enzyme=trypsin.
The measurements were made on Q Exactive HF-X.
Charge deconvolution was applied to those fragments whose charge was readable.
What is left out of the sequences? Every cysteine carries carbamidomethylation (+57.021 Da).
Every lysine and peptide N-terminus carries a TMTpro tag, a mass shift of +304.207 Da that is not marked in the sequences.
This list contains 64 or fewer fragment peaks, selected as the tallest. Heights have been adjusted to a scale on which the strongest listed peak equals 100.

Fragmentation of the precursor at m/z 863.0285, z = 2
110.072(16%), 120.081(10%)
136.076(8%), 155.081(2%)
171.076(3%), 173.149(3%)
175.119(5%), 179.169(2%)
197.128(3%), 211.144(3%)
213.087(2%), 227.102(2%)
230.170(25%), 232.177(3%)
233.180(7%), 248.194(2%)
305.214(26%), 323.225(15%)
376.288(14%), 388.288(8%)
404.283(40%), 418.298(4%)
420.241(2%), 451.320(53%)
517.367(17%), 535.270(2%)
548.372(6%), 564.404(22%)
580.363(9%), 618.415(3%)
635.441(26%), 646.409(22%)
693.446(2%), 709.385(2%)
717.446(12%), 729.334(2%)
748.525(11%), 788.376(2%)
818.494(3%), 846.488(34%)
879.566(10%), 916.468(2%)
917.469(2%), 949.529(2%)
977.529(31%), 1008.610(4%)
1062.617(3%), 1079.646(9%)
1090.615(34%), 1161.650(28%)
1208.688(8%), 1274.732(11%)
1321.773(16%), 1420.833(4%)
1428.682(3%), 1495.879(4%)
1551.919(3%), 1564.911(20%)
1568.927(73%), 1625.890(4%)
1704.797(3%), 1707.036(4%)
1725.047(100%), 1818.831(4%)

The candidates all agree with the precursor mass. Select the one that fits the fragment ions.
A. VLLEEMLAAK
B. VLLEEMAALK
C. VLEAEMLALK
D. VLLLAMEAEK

Answer: C
Matched b and y ion counts: 6 for A, 10 for B, 18 for C and 7 for D.

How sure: 99%
Labelled peaks:
305.214 intact tag
376.288 a1
404.283 b1
451.320 y1
517.367 b2
564.404 y2
618.415 a3
635.441 y3
646.409 b3
717.446 b4
748.525 y4
818.494 a5
846.488 b5
879.566 y5
949.529 a6
977.529 b6
1008.610 y6
1062.617 y7-17
1079.646 y7
1090.615 b7
1161.650 b8
1208.688 y8
1274.732 b9
1321.773 y9
1725.047 precursor